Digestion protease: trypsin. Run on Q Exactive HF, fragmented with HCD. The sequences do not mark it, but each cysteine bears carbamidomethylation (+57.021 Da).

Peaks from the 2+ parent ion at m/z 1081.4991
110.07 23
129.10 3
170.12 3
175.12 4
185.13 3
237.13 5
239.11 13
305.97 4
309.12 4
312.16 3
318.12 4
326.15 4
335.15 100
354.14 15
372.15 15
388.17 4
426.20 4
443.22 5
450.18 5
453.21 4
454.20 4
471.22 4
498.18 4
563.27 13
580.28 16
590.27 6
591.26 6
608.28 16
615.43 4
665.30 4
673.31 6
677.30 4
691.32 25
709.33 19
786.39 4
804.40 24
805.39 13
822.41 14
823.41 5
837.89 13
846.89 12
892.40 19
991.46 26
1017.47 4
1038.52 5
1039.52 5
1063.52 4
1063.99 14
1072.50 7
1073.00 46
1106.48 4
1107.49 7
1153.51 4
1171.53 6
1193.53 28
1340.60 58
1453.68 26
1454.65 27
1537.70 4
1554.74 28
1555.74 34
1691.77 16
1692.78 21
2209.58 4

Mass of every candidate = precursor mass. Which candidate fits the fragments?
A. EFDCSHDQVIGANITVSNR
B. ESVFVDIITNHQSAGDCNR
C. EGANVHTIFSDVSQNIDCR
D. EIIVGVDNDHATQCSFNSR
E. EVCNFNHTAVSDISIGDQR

C fits best.

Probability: 99%
Ions assigned: 175.12 -> y1, 335.15 -> y2, 450.18 -> y3, 563.27 -> y4, 677.30 -> y5, 892.40 -> y7, 991.46 -> y8, 1106.48 -> y9, 1193.53 -> y10, 1340.60 -> y11, 1453.68 -> y12, 1554.74 -> y13, 1691.77 -> y14, 372.15 -> b4, 471.22 -> b5, 608.28 -> b6, 709.33 -> b7, 822.41 -> b8, 1171.53 -> b11, 318.12 -> y2-NH3, 1537.70 -> y13-NH3, 837.89 -> y14-NH3++, 354.14 -> b4-H2O, 453.21 -> b5-H2O, 454.20 -> b5-NH3, 590.27 -> b6-H2O, 591.26 -> b6-NH3, 691.32 -> b7-H2O, 804.40 -> b8-H2O, 805.39 -> b8-NH3, 1038.52 -> b10-H2O, 1153.51 -> b11-H2O, 443.22 -> a5, 580.28 -> a6, 1072.50 -> prec-H2O++, 1073.00 -> prec-NH3++, 237.13 -> internal VH, 239.11 -> internal HT, 110.07 -> immonium H, 1039.52 -> b10-H2O isotope, 1555.74 -> y13 isotope, 1692.78 -> y14 isotope